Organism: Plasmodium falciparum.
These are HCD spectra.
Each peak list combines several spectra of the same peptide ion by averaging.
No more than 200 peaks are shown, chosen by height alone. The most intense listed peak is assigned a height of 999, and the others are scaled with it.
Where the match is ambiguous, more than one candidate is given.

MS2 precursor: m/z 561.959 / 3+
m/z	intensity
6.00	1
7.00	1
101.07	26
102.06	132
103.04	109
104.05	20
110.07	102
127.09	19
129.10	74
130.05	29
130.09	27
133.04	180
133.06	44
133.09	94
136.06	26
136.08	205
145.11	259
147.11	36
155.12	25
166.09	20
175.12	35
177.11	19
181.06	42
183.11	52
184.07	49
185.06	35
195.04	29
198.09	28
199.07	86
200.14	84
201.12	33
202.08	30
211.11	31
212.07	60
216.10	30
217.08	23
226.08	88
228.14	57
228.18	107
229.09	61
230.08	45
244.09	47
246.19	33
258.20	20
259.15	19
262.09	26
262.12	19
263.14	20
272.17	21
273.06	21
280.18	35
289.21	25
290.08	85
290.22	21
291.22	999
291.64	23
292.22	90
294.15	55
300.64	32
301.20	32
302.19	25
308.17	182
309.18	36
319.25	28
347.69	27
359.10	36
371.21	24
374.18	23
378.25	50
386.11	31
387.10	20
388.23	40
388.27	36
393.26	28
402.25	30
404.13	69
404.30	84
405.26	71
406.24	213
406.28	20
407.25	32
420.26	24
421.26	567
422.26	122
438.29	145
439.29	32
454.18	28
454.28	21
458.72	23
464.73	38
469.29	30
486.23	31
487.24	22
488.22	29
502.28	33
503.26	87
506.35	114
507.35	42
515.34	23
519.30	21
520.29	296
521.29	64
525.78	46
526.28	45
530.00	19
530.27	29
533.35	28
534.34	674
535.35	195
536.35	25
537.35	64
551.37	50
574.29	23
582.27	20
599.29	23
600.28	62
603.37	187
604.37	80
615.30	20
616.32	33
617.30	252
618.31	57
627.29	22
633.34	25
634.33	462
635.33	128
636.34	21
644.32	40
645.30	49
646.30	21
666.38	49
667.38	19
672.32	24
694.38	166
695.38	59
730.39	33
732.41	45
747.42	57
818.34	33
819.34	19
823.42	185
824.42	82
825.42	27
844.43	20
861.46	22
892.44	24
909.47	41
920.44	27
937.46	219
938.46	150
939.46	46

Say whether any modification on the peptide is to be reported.
Yes: an iTRAQ 4-plex tag on the N-terminus, carbamidomethylation on C4 and an iTRAQ 4-plex tag on K11.

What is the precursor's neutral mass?
Result 1682.855 Da; calc: (m/z − 1.00728) × 3.

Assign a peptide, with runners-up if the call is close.
[+144.1021]-YLIC[+57.0215]ENINNDK[+144.1021] - almost certain

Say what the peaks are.
291.22 = y1, 406.24 = y2, 520.29 = y3, 634.33 = y4, 747.42 = y5, 861.46 = y6, 308.17 = b1, 421.26 = b2, 534.34 = b3, 694.38 = b4, 823.42 = b5, 937.46 = b6, 388.23 = y2-H2O, 502.28 = y3-H2O, 503.26 = y3-NH3, 616.32 = y4-H2O, 617.30 = y4-NH3, 730.39 = y5-NH3, 844.43 = y6-NH3, 920.44 = b6-NH3, 280.18 = a1, 393.26 = a2, 506.35 = a3, 666.38 = a4, 909.47 = a6, 200.14 = internal-NI-CO, 202.08 = internal-ND-CO, 216.10 = internal-EN-CO, 226.08 = internal-EN-H2O, 228.14 = internal-NI, 229.09 = internal-NN, 230.08 = internal-ND, 244.09 = internal-EN, 262.09 = internal-C[+57.0215]E-CO, 290.08 = internal-C[+57.0215]E, 386.11 = internal-C[+57.0215]EN-H2O, 404.13 = internal-C[+57.0215]EN, 102.06 = immonium E, 133.04 = immonium C(cam), 136.08 = immonium Y, 145.11 = cleaved tag, 292.22 = y1 M+1, 309.18 = b1 M+1, 407.25 = y2 M+1, 422.26 = b2 M+1, 507.35 = a3 M+1, 521.29 = y3 M+1, 535.35 = b3 M+1, 536.35 = b3 M+2, 618.31 = y4-NH3 M+1, 635.33 = y4 M+1, 636.34 = y4 M+2, 667.38 = a4 M+1, 695.38 = b4 M+1, 824.42 = b5 M+1, 825.42 = b5 M+2, 938.46 = b6 M+1, 939.46 = b6 M+2